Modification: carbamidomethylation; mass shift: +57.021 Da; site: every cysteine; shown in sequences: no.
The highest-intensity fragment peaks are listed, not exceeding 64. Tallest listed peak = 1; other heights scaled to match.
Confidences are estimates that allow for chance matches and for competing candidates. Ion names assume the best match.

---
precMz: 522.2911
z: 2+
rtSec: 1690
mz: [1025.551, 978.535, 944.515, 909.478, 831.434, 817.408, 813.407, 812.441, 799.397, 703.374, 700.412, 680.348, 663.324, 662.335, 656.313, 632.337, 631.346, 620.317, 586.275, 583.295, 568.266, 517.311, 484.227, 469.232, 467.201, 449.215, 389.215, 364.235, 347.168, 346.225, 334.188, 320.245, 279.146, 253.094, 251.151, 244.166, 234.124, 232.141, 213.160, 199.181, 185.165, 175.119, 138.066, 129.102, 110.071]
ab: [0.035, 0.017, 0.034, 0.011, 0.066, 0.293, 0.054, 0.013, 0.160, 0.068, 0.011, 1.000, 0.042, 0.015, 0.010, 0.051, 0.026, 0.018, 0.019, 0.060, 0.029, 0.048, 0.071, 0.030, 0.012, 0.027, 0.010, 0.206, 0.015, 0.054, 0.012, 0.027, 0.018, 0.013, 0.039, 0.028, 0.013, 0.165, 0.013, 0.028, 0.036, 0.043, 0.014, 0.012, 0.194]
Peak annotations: 175.12 -> y_1 +R | 232.14 -> y_2 +G | 347.17 -> y_3 +D | 484.23 -> y_4 +H | 583.30 -> y_5 +V | 680.35 -> y_6 +P | 817.41 -> y_7 +H | 364.24 -> b_3 +ILH | 812.44 -> b_7 | 467.20 -> y_4-17 | 662.34 -> y_6-18 | 663.32 -> y_6-17 | 799.40 -> y_7-18 | 346.23 -> b_3-18 | 199.18 -> a_2 | 251.15 -> int LH | 253.09 -> int HD | 334.19 -> int HPV | 449.22 -> int PVHD | 110.07 -> immonium H
Assignment: ILHPVHDGR
Probability correct: 0.99
PTMs: none
Elemental formula: C46H74N16O12
Theoretical neutral mass: 1042.5672 Da
Precursor error: +0.4 ppm
Explained intensity: 78%
Cleavages seen: 7 of 8

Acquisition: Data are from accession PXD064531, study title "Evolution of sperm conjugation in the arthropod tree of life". Recorded for this sample: organism: Cuerna striata; material: spermatostyles (pooled from several males); extract: SDS-PAGE gel slice, in-gel tryptic digest; fraction: gel slice 3. enzyme=trypsin. The instrument used was Orbitrap Fusion Lumos.